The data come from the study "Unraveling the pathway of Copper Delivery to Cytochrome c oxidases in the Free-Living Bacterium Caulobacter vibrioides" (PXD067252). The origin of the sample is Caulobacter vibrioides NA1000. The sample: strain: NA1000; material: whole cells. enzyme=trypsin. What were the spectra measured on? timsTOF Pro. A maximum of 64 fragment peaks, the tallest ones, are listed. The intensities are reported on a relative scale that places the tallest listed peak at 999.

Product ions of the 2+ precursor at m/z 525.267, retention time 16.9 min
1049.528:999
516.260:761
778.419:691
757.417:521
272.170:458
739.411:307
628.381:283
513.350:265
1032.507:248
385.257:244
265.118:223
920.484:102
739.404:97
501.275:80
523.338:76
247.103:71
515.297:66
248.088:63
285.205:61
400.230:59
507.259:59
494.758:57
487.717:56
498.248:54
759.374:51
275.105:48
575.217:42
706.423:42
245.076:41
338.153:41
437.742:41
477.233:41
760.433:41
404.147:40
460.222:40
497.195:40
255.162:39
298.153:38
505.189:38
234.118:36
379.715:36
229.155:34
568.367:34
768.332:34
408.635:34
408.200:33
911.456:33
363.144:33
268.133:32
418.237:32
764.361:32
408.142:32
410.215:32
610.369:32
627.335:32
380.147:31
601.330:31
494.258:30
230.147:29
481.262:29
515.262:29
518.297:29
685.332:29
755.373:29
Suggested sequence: EYEDKRPL [99%]
Modifications: none; Molecular formula: C46H72N12O16; Bond coverage: 6 of 7; Protein match: Glutathione S-transferase (CCNA_01376, A0A0H3C976); Organism: Caulobacter vibrioides; Precursor neutral mass: 1048.519 Da; Specificity: one end was not made by the enzyme
Peaks accounted for:
y2: 229.155
a2: 265.118
b2-H2O: 275.105
y3: 385.257
DKR internal: 400.230
b3-H2O: 404.147
YED internal: 408.142
y4: 513.350
precursor-H2O++: 516.260
y5-H2O: 610.369
y5: 628.381
y6-H2O: 739.411
y6: 757.417
y7: 920.484
precursor: 1049.528